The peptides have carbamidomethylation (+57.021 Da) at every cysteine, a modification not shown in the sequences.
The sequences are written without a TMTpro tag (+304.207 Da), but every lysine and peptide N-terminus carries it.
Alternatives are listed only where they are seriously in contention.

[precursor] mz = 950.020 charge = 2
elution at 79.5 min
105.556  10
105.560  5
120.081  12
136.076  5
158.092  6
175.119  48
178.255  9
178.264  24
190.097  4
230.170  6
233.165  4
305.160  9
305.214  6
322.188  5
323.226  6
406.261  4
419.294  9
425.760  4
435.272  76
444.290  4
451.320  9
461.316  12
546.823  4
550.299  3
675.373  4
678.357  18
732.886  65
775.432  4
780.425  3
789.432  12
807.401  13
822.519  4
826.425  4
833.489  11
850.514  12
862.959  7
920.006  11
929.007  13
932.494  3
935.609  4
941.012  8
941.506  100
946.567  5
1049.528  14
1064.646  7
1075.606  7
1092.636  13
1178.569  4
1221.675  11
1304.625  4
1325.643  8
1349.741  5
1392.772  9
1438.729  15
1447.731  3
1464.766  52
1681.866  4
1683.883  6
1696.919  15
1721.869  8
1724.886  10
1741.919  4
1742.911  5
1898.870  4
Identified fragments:
941.506 → precursor-NH3 2+
435.272 → y3
732.886 → b9 2+
1464.766 → b9
175.119 → y1
678.357 → y5
1438.729 → y11
1049.528 → y8
807.401 → y6
1092.636 → b6
789.432 → b10 2+
850.514 → b4
120.081 → immonium F
461.316 → b1
833.489 → b4-NH3
1221.675 → b7
305.160 → y2-NH3
941.012 → precursor-H2O 2+
1325.643 → y10
862.959 → b11 2+
1075.606 → b6-NH3
1064.646 → a6
305.214 → intact tag
158.092 → y1-NH3
322.188 → y2
1349.741 → b8
946.567 → b5-NH3
546.823 → b6 2+
822.519 → a4
1178.569 → y9
675.373 → b8 2+
780.425 → b10-H2O 2+
550.299 → y4
1447.731 → b9-NH3
Candidate: RLFELEEQDLFR, near certain, 99%
Modifications: only the fixed ones
Formula: C80[13C]7H136N20[15N]2O25
Bond coverage: 10 of 11
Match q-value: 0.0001
Stretches of unproven order: L5-E6

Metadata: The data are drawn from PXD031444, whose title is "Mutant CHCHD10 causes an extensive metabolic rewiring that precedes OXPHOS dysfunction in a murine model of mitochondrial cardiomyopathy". Sample from Mus musculus. Sample details: material: heart. Enzymatic digestion was performed using trypsin. Recorded with HCD fragmentation (instrument: Orbitrap Fusion Lumos).